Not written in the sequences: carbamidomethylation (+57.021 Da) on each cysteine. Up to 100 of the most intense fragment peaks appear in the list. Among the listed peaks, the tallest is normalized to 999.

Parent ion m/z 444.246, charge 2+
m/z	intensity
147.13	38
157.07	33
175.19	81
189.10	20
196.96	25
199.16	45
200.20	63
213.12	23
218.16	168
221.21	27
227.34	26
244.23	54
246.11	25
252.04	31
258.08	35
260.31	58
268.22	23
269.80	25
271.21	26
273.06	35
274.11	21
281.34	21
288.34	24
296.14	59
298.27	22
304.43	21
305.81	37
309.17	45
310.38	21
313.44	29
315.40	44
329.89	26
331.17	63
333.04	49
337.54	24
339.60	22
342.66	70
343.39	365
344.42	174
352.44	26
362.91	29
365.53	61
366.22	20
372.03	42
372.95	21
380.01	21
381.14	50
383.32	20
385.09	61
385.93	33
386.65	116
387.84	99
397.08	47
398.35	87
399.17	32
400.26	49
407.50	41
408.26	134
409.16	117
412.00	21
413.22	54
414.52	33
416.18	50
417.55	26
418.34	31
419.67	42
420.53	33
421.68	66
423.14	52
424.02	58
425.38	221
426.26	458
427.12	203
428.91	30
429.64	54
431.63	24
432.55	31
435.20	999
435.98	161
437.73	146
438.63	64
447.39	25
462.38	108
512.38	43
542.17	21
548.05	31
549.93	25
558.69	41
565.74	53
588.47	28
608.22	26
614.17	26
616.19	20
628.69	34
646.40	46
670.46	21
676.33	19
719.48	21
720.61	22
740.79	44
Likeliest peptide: QLALEDAK
Confidence: moderate
Peak assignments: 147.13 y1; 218.16 y2; 296.14 b3-NH3; 398.35 a4; 408.26 b4-H2O; 426.26 b4; 435.20 precursor-H2O++; 462.38 y4; 646.40 y6

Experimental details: Organism: Homo sapiens. Integrin-associated adhesion complexes were isolated from HER2-positive BT474 breast cancer cells plated on different extracellular matrix substrates (fibronectin, collagen, latency-associated peptide) and analysed by proteomics. The study relates to adhesion and receptor trafficking in the context of trastuzumab response, with repeated independent experiments each run as several fractions. Recorded for this sample: strain: BT474; material: isolated integrin-associated adhesion complexes. Instrument used: LTQ FT. Fragment masses are of low resolution, good to about 0.5 m/z.